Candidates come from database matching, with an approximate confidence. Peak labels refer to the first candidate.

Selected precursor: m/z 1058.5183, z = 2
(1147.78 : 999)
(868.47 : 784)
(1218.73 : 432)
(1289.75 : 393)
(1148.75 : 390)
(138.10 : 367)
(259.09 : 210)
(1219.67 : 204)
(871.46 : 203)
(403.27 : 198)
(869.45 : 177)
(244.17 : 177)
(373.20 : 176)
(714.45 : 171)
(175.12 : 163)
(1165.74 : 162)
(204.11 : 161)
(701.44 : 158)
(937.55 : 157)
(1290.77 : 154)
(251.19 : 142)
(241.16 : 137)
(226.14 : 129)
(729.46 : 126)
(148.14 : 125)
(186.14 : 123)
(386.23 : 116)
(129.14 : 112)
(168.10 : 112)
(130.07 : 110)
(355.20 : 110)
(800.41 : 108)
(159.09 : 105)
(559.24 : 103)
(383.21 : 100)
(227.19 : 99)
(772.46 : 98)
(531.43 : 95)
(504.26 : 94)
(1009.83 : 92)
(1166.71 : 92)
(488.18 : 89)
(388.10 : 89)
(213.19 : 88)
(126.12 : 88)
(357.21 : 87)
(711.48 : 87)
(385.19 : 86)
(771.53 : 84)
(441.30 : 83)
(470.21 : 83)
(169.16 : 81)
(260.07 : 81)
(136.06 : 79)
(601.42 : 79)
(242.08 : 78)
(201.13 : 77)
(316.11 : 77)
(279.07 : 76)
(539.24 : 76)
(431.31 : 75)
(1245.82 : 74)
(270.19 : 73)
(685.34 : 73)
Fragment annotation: 175.12 is y1+ | 403.27 is y3+ | 504.26 is y4+ | 714.45 is y6+ | 771.53 is y7+ | 868.47 is y8+ | 1245.82 is y11+ | 244.17 is b2+ | 373.20 is b3+ | 559.24 is b4+ | 729.46 is b6+ | 800.41 is b7+ | 871.46 is b8+ | 385.19 is y3-H2O+ | 386.23 is y3-NH3+ | 937.55 is y9-H3PO4+ | 1147.78 is y11-H3PO4+ | 1218.73 is y12-H3PO4+ | 1289.75 is y13-H3PO4+ | 685.34 is y13-H2O++ | 226.14 is b2-H2O+ | 355.20 is b3-H2O+ | 711.48 is b6-H2O+ | 772.46 is a7+ | 701.44 is a6+ or b14-H3PO4++ | 1009.83 is prec-H3PO4++ | 159.09 is W immonium | 869.45 is y8+ iso1 | 1148.75 is y11-H3PO4+ iso1 | 1219.67 is y12-H3PO4+ iso1 | 1290.77 is y13-H3PO4+ iso1
Proposed sequence: KDEWGLAAPIS[Phospho]PGPLTPMR (99%)
Modifications: phosphorylation on S11 | Formula: C92H147N24O29PS | Theoretical neutral mass: 2115.0224 Da | Explained intensity: 64% | Source protein: Microtubule-associated protein 2 (Map2, P20357) | Residues: 273-291 | Measured neutral mass: 2115.022 Da | Order not shown by the fragments: K1-D2, G5-L6, P9-S11, P14-L15, P17-M18

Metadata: Sample from Mus musculus. Recorded on Orbitrap Fusion Lumos. MS2 resolution: low (0.5 m/z tolerance).